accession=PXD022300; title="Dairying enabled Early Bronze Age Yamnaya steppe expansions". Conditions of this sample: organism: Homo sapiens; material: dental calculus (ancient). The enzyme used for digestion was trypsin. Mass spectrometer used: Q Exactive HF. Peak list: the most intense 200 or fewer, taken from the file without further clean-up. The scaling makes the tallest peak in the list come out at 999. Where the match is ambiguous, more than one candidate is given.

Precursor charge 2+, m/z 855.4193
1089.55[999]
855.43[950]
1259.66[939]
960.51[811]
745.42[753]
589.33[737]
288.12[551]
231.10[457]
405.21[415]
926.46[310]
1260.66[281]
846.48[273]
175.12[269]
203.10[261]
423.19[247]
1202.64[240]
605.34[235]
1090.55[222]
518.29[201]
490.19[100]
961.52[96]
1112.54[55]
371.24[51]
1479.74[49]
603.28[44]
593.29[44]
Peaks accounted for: 175.12 (y1), 405.21 (y3), 518.29 (y4), 589.33 (y5), 745.42 (y7), 960.51 (y9), 1089.55 (y10), 1202.64 (y11), 1259.66 (y12), 1479.74 (y14), 231.10 (b2), 288.12 (b3), 490.19 (b5-H2O), 603.28 (b6-H2O), 203.10 (a2), 961.52 (y9 isotope), 1090.55 (y10 isotope), 1260.66 (y12 isotope)
Best hit: TEGYGLENTGVALTER
Certainty: 99%
Also possible: none in contention
Theoretical neutral mass: 1708.8268 Da
Explained intensity: 77%
Backbone bonds with an ion: 11 of 15
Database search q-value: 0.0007
Neutral mass: 1708.824 Da
Residues whose order the peaks leave open: T1-E2, N8-T9, G10-V11, T14-E15